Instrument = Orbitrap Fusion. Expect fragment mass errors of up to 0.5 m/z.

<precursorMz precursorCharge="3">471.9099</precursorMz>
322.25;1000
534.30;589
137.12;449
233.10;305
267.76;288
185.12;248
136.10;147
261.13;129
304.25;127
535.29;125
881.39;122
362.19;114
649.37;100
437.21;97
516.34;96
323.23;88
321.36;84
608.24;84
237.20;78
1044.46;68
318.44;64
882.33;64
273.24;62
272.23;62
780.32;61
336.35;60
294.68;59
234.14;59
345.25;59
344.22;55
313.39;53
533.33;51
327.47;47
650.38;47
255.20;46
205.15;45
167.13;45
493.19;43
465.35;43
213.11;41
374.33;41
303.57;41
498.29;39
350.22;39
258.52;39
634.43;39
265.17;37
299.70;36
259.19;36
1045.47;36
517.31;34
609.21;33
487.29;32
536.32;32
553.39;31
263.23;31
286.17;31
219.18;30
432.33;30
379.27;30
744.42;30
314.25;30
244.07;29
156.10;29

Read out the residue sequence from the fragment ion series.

The uncharged mass of the precursor at m/z 471.9099 (3+) is 1412.708 Da.

y ions read from the C-terminal end; the starting point is water plus a proton (19.018):
y(n) 185.12: +166.10 = an unassigned stretch
y(n) 322.25: +137.13 = H
y(n) 437.21: +114.96 = D
y(n) 534.30: +97.09 = P
y(n) 649.37: +115.07 = D
y(n) 780.32: +130.95 = M
y(n) 881.39: +101.07 = T
y(n) 1044.46: +163.07 = Y
From the last y ion up to MH+: 369.26 = an unassigned stretch

b series, N-terminal residue first, counted from a proton (1.007):
b(n) 273.24: +272.23 = an unassigned stretch
b(n) 533.33: +260.09 = a gap that fits E + M, or F + L/I, or L/I + M(+15.99), or P + Y (order open)
b(n) 634.43: +101.10 = T

Across the two ladders, b 273.24 to the complement of y 1044.46: 97.02 = P

Reading, N- to C-terminus: <272.23>PYTMDPDH<166.10> (unresolved stretches are given as masses).

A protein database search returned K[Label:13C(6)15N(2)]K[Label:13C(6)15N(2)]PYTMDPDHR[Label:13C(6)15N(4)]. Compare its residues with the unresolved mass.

The gap of 272.23 is K[Label:13C(6)15N(2)]K[Label:13C(6)15N(2)], calculated 272.218.
The gap of 166.10 is R[Label:13C(6)15N(4)], calculated 166.109.
Total: 1412.708 Da calculated, 1412.708 Da from the precursor.

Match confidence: 0.99
Peak identities: y1+ at 185.12; y2+ at 322.25; y3+ at 437.21; y4+ at 534.30; y5+ at 649.37; y6+ at 780.32; y6+++ at 261.13; y7+ at 881.39; y8+ at 1044.46; b2+ at 273.24; b2++ at 137.12; b4+ at 533.33; b5+ at 634.43; y1-H2O+ at 167.13; y2-H2O+ at 304.25; b2-H2O+ at 255.20; b4-NH3+ or y4-H2O+ at 516.34; imm Y at 136.10; y4+ iso1 at 535.29; y5+ iso1 at 650.38; y7+ iso1 at 882.33; y8+ iso1 at 1045.47